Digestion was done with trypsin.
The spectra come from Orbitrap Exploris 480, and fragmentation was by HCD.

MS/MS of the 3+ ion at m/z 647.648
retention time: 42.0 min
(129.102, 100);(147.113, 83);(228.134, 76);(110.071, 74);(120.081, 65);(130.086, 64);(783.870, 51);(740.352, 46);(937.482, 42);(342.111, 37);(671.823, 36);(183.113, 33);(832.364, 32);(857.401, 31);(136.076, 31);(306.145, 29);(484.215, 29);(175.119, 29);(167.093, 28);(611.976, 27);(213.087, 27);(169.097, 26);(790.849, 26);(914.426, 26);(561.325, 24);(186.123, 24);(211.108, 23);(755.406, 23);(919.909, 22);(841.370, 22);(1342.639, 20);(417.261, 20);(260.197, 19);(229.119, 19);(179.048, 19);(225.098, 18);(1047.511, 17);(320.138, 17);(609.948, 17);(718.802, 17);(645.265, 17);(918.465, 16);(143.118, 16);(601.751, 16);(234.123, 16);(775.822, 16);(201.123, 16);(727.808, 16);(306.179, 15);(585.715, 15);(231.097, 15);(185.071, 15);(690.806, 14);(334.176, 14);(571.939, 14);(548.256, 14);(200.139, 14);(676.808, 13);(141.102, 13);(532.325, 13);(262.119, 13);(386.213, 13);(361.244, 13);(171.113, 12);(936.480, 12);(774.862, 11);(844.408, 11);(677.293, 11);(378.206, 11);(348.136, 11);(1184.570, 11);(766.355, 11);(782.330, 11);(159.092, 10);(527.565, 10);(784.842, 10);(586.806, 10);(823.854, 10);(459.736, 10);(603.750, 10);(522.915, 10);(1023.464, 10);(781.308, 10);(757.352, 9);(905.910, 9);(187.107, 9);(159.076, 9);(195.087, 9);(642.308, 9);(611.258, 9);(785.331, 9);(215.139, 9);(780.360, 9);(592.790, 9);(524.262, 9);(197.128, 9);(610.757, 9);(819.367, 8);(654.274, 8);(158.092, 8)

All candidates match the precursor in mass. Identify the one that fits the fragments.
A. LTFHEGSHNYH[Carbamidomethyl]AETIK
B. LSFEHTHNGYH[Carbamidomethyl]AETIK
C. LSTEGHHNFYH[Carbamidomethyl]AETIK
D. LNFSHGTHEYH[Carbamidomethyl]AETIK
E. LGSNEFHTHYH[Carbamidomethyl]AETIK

Final answer: D, LNFSHGTHEYH[Carbamidomethyl]AETIK. For the b and y ions, the match counts are 14 for A, 14 for B, 14 for C, 23 for D and 14 for E.

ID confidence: 90%
Peak annotations:
147.113,y1
260.197,y2
361.244,y3
561.325,y5
755.406,y6
378.206,y6 2+
918.465,y7
459.736,y7 2+
1047.511,y8
524.262,y8 2+
1184.570,y9
592.790,y9 2+
1342.639,y11
671.823,y11 2+
740.352,y12 2+
783.870,y13 2+
522.915,y13 3+
857.401,y14 2+
571.939,y14 3+
914.426,y15 2+
609.948,y15 3+
228.134,b2
1023.464,b9
690.806,b11 2+
790.849,b13 2+
841.370,b14 2+
129.102,y1-H2O
130.086,y1-NH3
774.862,y13-H2O 2+
905.910,y15-NH3 2+
211.108,b2-NH3
782.330,b13-NH3 2+
832.364,b14-H2O 2+
200.139,a2
159.076,GT internal
167.093,HG-CO internal
195.087,HG internal
197.128,TI-H2O internal
213.087,ET-H2O internal
215.139,TI internal
225.098,SH internal
231.097,ET internal
234.123,NF-CO internal
262.119,NF internal
110.071,immonium H
120.081,immonium F
136.076,immonium Y